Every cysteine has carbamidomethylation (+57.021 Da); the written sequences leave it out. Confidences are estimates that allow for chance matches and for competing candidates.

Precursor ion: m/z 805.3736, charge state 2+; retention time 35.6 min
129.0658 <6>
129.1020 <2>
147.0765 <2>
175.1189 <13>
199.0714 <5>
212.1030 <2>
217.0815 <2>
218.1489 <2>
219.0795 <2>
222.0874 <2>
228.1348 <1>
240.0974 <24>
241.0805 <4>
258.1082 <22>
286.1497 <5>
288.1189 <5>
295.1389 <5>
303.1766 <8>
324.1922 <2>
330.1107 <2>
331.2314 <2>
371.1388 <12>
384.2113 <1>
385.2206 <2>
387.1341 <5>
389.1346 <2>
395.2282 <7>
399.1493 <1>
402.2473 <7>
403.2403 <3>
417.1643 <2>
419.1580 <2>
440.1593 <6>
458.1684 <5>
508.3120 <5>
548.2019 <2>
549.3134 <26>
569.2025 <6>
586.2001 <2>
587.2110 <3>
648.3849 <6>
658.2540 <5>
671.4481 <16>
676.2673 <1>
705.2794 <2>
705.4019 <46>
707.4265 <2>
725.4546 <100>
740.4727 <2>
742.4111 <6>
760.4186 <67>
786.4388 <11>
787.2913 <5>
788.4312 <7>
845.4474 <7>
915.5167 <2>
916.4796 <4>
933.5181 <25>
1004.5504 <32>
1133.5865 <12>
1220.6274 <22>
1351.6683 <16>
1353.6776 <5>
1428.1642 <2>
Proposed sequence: EQMSEAEVGVFVQR with an M+1 precursor
Reliability: very likely
Next best: -
Theoretical neutral mass: 1607.7614 Da | Intensity explained: 53% | Bonds covered: 11 of 13 | Residues whose order the peaks leave open: E1-Q2, E7-V8
Peaks accounted for: y1 at 175.1189; y2 at 303.1766; y3 at 402.2473; y4 at 549.3134; y5 at 648.3849; y6 at 705.4019; y8 at 933.5181; y9 at 1004.5504; y10 at 1133.5865; y11 at 1220.6274; y12 at 1351.6683; b2 at 258.1082; b6 at 676.2673; y2-NH3 at 286.1497; y3-NH3 at 385.2206; y8-H2O at 915.5167; y8-NH3 at 916.4796; b2-H2O at 240.0974; b2-NH3 at 241.0805; b3-H2O at 371.1388; b4-H2O at 458.1684; b5-H2O at 587.2110; b6-H2O at 658.2540; b7-H2O at 787.2913; SE-H2O internal at 199.0714; SE internal at 217.0815; MS internal at 219.0795; VQ internal at 228.1348; SEA internal at 288.1189; SEAE internal at 417.1643; MSEA internal at 419.1580

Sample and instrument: The sample originates from Homo sapiens. Protease for the digest: trypsin. Frag. method: HCD.